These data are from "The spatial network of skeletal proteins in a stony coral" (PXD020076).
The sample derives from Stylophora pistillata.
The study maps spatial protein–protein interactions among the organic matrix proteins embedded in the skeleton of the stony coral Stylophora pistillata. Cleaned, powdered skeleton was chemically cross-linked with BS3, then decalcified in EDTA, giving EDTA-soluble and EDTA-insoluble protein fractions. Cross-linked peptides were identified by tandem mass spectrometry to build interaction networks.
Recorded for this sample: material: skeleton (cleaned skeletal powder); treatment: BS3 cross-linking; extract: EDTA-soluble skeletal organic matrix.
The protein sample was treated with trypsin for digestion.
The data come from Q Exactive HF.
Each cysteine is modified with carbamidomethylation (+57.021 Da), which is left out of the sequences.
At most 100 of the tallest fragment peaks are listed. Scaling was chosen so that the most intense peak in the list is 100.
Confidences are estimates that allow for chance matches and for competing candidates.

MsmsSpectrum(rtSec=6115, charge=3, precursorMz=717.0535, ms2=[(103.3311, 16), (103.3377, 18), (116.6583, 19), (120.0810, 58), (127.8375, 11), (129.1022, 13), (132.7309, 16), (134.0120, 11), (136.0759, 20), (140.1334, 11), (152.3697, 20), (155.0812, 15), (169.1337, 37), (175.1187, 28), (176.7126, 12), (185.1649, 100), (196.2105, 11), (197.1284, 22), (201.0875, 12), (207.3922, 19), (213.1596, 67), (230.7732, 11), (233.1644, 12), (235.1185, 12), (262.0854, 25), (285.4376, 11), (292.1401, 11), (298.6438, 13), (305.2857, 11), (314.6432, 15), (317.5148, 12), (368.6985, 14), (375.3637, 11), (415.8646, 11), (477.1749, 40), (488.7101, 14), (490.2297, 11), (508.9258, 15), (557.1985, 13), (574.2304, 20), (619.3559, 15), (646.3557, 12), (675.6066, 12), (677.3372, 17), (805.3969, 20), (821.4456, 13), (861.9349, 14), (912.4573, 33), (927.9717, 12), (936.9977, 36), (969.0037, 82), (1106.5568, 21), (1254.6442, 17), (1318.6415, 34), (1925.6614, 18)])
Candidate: LVLTLGPHPN[Deamidated]APLELYMNR
Confidence: 75%
Could also be: LVLTLGPHPNAPLELYMN[Deamidated]R, 10%
Species: Stylophora pistillata
Fragment assignments (top candidate): 175.12 is y1 +R; 292.14 is y4²⁺ +YMN; 1106.56 is y9; 1318.64 is y11 +PN[Deamidated]; 805.40 is y14²⁺ +GPH; 861.93 is y15²⁺ +L; 912.46 is y16²⁺ +T; 969.00 is y17²⁺ +L; 213.16 is b2 +LV; 185.16 is a2; 136.08 is imm. Y